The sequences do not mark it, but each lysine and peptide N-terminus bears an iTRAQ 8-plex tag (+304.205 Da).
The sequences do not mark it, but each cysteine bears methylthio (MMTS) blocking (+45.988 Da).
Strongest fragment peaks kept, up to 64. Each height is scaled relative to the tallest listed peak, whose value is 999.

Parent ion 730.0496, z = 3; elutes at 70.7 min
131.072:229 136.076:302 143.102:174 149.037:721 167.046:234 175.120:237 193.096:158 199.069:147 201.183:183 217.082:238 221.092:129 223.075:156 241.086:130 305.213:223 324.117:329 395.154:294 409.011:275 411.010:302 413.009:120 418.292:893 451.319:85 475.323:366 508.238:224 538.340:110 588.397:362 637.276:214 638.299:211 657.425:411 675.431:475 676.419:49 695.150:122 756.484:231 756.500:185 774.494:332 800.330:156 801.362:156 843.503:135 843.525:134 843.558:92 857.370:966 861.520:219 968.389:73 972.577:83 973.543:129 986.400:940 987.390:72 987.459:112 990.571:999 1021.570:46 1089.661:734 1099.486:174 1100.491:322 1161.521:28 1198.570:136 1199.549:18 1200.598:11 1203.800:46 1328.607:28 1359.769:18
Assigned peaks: 136.076: imm. Y | 175.120: y_1 | 193.096: internal GY-CO | 199.069: internal SE-H2O | 217.082: internal SE | 221.092: internal GY | 305.213: cleaved tag | 324.117: y_2 | 395.154: y_3 | 418.292: b_1 | 475.323: b_2 | 508.238: y_4 | 588.397: b_3 | 637.276: y_5 | 657.425: b_4-H2O | 675.431: b_4 | 756.500: b_5-H2O | 774.494: b_5 | 800.330: y_6 | 843.525: b_6-H2O | 857.370: y_7 | 861.520: b_6 | 968.389: y_8-H2O | 972.577: b_7-H2O | 986.400: y_8 | 990.571: b_7 | 1089.661: b_8 | 1099.486: y_9 | 1198.570: y_10
Putative peptide: IGLSVSEVIEGYEIACR
Match probability: 99%
Competing matches: none
Elemental formula: C88[13C]7H158N23[15N]O30S2 | Error: +2.2 ppm | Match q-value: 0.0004 | Taxon: Homo sapiens

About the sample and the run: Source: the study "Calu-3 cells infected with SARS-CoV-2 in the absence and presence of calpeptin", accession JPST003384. This one is from Homo sapiens. The sample: strain: Calu-3; material: cells. The sample was digested using trypsin. Instrument = TripleTOF 5600.